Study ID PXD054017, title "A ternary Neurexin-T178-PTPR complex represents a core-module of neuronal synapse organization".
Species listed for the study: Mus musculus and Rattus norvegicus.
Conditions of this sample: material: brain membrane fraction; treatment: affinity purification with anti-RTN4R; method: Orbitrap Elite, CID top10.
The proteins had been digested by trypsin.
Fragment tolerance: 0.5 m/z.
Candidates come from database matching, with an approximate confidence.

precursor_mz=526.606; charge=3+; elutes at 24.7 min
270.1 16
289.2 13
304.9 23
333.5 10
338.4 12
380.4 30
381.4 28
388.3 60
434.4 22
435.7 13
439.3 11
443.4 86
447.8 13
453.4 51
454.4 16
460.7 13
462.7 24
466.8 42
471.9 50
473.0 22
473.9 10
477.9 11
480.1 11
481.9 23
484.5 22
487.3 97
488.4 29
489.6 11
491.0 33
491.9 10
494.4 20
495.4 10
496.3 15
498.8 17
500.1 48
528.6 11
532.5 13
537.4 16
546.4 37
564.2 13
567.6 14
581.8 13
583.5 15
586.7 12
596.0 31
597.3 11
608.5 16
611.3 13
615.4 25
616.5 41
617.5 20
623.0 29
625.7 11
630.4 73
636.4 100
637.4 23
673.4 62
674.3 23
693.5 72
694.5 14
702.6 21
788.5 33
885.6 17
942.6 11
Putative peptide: [+57.0215]-HKEAIGPDGEVVNR
Chance of being right: 25%
Also possible: H[+57.0215]KEAIGPDGEVVNR - 20%; HK[+57.0215]EAIGPDGEVVNR - 20%; HKE[+57.0215]AIGPDGEVVNR - 10%
Positional isomers that this scan does not fully resolve.
Neutral mass: 1576.796 Da
Annotation under the best match: 289.2 (y2), 388.3 (y3), 487.3 (y4), 616.5 (y5), 673.4 (y6), 788.5 (y7), 443.4 (y8++), 942.6 (y9), 471.9 (y9++), 636.4 (b5), 693.5 (b6), 453.4 (b8++), 481.9 (b9++), 546.4 (b10++), 596.0 (b11++), 702.6 (b13++), 537.4 (b10-H2O++), 488.4 (y4 M+1), 617.5 (y5 M+1), 637.4 (b5 M+1), 674.3 (y6 M+1), 694.5 (b6 M+1)